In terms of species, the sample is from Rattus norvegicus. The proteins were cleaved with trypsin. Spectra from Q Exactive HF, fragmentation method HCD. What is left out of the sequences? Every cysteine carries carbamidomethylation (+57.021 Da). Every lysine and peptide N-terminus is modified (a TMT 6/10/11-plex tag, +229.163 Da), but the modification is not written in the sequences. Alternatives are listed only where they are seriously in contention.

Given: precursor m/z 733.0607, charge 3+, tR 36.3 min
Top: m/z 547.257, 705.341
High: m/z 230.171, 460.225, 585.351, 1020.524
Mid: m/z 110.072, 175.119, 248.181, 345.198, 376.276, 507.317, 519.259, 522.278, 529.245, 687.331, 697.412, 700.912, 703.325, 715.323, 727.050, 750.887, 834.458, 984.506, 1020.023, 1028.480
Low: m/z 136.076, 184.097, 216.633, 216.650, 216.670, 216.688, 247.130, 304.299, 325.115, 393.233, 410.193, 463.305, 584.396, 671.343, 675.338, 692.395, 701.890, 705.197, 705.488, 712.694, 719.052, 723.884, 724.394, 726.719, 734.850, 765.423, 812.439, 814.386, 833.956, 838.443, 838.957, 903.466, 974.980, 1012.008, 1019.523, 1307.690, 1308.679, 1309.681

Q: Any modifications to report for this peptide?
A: No, none.

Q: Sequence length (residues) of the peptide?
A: Peptide length = 12 residues.

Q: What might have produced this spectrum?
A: YEYEVDKDFSSK
Probability: 0.99

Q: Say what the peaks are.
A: imm. Y 136.08, cleaved tag 230.17, y1+ 376.28, b1+ 393.23, y2+ 463.31, b2+ 522.28, y6++ 585.35, y8++ 692.40, y4+ 697.41, precursor-H2O+++ 727.05, b8++ 750.89, y5+ 812.44, b4+ 814.39, y10++ 838.44, b6+ 1028.48

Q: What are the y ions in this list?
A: y1, y2, y4, y5, y6, y8 and y10.

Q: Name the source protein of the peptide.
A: Endoplasmic reticulum-Golgi intermediate compartment protein (Ergic2, A6IN52), residues 62 to 73 (not unique: other genes encoding it, 1).

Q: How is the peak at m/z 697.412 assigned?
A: m/z 697.412 is y4+: the last 4 residues (FSSK), charge 1+.

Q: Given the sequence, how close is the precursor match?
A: With a calculated m/z of 733.0592, the error comes to +2.0 ppm.